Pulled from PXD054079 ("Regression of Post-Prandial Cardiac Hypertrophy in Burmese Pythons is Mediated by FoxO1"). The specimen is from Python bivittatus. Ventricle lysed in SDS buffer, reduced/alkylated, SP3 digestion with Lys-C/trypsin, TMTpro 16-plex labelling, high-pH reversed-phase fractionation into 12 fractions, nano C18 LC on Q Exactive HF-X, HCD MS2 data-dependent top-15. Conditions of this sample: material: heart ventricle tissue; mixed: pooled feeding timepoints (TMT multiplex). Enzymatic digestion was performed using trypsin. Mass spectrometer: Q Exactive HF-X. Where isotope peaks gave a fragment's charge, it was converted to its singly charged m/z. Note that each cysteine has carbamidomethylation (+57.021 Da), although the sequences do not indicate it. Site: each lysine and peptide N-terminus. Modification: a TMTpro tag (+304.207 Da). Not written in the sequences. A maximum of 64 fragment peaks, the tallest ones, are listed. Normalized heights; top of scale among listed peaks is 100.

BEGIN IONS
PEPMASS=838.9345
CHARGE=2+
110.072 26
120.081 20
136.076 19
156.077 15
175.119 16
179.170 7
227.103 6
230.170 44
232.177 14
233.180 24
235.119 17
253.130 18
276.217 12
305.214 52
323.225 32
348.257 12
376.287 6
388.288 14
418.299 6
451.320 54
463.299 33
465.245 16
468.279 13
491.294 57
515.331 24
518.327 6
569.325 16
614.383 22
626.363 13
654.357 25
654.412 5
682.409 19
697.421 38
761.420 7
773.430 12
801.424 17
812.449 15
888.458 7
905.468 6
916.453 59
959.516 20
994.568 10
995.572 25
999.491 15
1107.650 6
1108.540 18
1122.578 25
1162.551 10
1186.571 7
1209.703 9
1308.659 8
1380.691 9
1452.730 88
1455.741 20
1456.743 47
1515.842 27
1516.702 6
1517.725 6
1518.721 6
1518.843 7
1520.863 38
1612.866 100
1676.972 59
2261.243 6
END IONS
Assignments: y1 451.320, y2 614.383, y3 761.420, y6 1186.571, b1 491.294, b2 654.357, b3 801.424, b4 916.453, y3-CH4SO 697.421, y4-CH4SO 812.449, y5-CH4SO 959.516, y6-CH4SO 1122.578, b5-CH4SO 999.491, b6-CH4SO 1162.551, a1 463.299, a2 626.363, a3 773.430, a4 888.458, imm(F) 120.081, imm(Y) 136.076, whole tag 305.214
Peptide candidates:
- WYFDM(ox)YK | 0.99
PTMs: oxidation on M5 | Elemental formula: C69[13C]14H115N11[15N]4O19S | Calculated monoisotopic mass: 1675.8565 Da | Precursor mass error: -1.3 ppm | Matched intensity: 38% | Backbone bonds with an ion: 6 of 6 | Organism: Python bivittatus | Measured neutral mass: 1675.854 Da